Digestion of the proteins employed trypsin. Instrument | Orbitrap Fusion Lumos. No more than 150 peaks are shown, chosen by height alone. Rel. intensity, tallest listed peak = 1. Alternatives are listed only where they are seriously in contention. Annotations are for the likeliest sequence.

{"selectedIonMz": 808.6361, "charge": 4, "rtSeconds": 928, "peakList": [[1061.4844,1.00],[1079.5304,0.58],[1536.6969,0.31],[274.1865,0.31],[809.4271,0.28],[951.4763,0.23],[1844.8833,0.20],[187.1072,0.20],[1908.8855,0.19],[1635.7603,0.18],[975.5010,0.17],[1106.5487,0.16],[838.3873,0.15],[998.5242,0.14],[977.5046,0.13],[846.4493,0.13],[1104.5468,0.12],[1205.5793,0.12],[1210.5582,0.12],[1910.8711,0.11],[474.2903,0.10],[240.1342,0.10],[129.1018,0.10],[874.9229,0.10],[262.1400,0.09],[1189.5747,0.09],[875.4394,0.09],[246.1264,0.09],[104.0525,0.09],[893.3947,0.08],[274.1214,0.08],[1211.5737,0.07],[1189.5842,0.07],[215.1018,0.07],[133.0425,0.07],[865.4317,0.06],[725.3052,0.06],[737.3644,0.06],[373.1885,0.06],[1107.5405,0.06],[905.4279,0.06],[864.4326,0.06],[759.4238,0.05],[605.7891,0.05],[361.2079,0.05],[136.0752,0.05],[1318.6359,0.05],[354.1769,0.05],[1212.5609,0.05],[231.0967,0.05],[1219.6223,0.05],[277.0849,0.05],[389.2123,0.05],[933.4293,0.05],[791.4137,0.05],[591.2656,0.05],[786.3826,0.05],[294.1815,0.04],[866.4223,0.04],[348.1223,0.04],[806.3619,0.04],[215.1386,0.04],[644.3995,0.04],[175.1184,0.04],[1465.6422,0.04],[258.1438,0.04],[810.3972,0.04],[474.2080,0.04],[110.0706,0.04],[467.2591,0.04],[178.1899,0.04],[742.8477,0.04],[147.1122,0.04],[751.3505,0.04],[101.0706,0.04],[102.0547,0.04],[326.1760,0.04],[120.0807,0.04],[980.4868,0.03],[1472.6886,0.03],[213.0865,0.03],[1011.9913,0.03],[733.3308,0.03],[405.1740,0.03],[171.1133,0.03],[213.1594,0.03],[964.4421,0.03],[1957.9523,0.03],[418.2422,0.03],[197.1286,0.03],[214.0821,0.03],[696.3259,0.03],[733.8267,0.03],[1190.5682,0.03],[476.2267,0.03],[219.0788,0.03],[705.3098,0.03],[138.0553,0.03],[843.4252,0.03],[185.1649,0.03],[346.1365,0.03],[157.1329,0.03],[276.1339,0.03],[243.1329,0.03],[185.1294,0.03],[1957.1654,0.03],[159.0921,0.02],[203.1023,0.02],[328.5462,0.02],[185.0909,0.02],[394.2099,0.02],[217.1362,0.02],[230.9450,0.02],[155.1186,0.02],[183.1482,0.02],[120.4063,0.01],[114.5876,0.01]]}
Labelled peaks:
175.12	y1
274.19	y2
389.21	y3
591.27	y5
705.31	y6
806.36	y7
893.39	y8
964.44	y9
1061.48	y10
1189.58	y11
1318.64	y12
1465.64	y13
733.33	y13++
1536.70	y14
1635.76	y15
874.92	y16++
1908.89	y17
215.10	b2
346.14	b3
474.21	b4
725.31	b6
838.39	b7
951.48	b8
1079.53	b9
1210.56	b10
605.79	b10++
1472.69	y14-CH4SO
866.42	y16-NH3++
1844.88	y17-CH4SO
1957.95	y18-CH4SO
875.44	b15-NH3++
187.11	a2
171.11	internal VA
185.16	internal LV-CO
213.16	internal LV
219.08	internal AM(ox)
240.13	internal EK-H2O
246.13	internal LC(cam)-CO
258.14	internal EK
274.12	internal LC(cam)
277.08	internal M(ox)E
348.12	internal AM(ox)E
373.19	internal LQM
101.07	immonium Q
102.05	immonium E
104.05	immonium M
110.07	immonium H
133.04	immonium C(cam)
733.83	y13++ 13C
First choice: DVMQNHLLQMLC(cam)LVAM(ox)EKPASTNSDDVR, probability 99%
Elemental formula: C133H223N39O46S4 | Error: -1.2 ppm | Share of listed intensity explained: 59% | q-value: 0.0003 | Neutral mass: 3230.515 Da | Order not fixed by the main ion series: D1-V2, N5-H6, S24-D25